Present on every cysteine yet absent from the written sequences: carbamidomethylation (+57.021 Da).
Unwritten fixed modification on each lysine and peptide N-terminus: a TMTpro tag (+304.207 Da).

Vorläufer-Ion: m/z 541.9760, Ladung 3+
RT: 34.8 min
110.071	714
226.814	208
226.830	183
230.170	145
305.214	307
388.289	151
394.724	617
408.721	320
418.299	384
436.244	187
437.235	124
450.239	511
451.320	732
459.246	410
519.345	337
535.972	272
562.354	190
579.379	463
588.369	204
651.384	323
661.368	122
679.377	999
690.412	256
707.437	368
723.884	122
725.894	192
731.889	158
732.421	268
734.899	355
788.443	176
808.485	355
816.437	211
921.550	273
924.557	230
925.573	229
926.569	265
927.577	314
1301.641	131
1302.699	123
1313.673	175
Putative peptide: ITCHTQQK (99%)
Mods: only the fixed ones; Formula: C57[13C]14H120N16[15N]4O20S; Precursor error: +0.1 ppm; Intensity explained: 62%; Backbone bonds with an ion: 7 of 7; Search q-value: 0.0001; Observed mass: 1622.906 Da; Order not shown by the fragments: none
Ions assigned: 110.07 = imm. H, 305.21 = intact tag, 408.72 = b4 2+, 418.30 = b1, 450.24 = b5-H2O 2+, 451.32 = y1, 459.25 = b5 2+, 519.35 = b2, 535.97 = precursor-H2O 3+, 562.35 = y2-NH3, 579.38 = y2, 651.38 = a3, 661.37 = b3-H2O, 679.38 = b3, 690.41 = y3-NH3, 707.44 = y3, 788.44 = a4, 808.49 = y4, 816.44 = b4

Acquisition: Digestion: trypsin. Mass spectrometer used: Orbitrap Fusion Lumos.